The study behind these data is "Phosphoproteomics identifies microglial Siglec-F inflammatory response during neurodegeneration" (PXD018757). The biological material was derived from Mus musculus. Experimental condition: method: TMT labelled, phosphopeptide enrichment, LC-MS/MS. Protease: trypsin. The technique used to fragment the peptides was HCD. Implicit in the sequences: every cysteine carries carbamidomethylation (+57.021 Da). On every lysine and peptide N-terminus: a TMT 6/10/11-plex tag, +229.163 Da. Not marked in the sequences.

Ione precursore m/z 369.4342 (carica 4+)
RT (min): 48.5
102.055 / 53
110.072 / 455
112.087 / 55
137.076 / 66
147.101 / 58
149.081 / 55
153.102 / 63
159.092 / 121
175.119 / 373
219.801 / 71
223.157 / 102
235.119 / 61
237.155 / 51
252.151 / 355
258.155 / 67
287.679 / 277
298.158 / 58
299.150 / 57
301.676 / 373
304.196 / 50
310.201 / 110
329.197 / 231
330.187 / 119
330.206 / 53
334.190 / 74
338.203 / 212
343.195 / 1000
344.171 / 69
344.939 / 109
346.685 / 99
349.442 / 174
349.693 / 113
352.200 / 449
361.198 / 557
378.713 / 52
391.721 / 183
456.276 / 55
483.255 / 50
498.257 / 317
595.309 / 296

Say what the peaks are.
[(175.119, "y1"), (361.198, "y2"), (498.257, "y3"), (595.309, "y4"), (298.158, "y4²⁺"), (346.685, "y5²⁺"), (237.155, "b2²⁺"), (301.676, "b3²⁺"), (344.171, "y2-NH3"), (456.276, "b2-NH3"), (343.195, "b4-H3PO4²⁺"), (391.721, "b5-H3PO4²⁺"), (344.939, "prec-H3PO4⁴⁺"), (235.119, "int(PH)"), (102.055, "Imm-E"), (110.072, "Imm-H"), (112.087, "Imm-R-NH3"), (159.092, "Imm-W")]

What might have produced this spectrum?
RSET(ph)PPHWR [firm]

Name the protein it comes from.
Peptidyl-prolyl cis-trans isomerase G (Ppig, A2AR02), residues 353 to 361.

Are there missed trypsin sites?
After R1; 1 in total.

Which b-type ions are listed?
b2 and b3.

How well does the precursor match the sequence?
Error -0.3 ppm vs. calculated m/z 369.4343.